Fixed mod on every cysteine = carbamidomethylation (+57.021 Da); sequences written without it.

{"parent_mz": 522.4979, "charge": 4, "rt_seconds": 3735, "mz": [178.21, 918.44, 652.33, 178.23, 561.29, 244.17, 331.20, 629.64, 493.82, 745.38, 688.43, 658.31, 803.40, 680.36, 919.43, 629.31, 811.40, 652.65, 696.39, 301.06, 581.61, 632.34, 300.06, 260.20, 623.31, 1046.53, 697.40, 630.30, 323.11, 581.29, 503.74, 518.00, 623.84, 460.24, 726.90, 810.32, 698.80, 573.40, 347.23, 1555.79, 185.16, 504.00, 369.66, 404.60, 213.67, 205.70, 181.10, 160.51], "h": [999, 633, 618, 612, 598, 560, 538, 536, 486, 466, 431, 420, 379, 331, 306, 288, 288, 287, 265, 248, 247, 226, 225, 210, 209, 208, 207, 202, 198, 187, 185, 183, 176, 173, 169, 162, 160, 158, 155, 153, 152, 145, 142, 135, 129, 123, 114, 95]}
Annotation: 244.17 -> y2, 331.20 -> y3, 460.24 -> y4, 518.00 -> prec-H2O++++, 561.29 -> y5, 581.29 -> y15+++, 623.84 -> y11++, 629.31 -> y17+++, 629.64 -> y17+++ isotope, 658.31 -> y18+++, 698.80 -> b14-NH3++, 745.38 -> y13++, 803.40 -> y7, 918.44 -> y8, 1046.53 -> y9
Candidate: GGSGSHN[Deamidated]WGTVKDELTESPK - very likely
PTMs: deamidation on N7; Mass error: +1.0 ppm; Intensity explained: 39%; Protein: SERPINE1 mRNA-binding protein 1 (SERBP1, Q8NC51); Taxon: Homo sapiens

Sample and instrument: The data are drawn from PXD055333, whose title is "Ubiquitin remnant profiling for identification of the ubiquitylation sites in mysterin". Taxon: Homo sapiens. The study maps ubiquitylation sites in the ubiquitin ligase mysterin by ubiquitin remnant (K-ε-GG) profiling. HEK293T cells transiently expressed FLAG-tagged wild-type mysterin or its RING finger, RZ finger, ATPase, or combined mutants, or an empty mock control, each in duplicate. Experimental condition: strain: HEK293T; material: cells; genotype: mysterin RING finger and RZ finger mutant (H4014N/H4509A) overexpression; extract: K-ε-GG ubiquitin remnant peptide enrichment. Proteins were proteolysed with trypsin. Instrument = Orbitrap Fusion Lumos; fragmentation = HCD.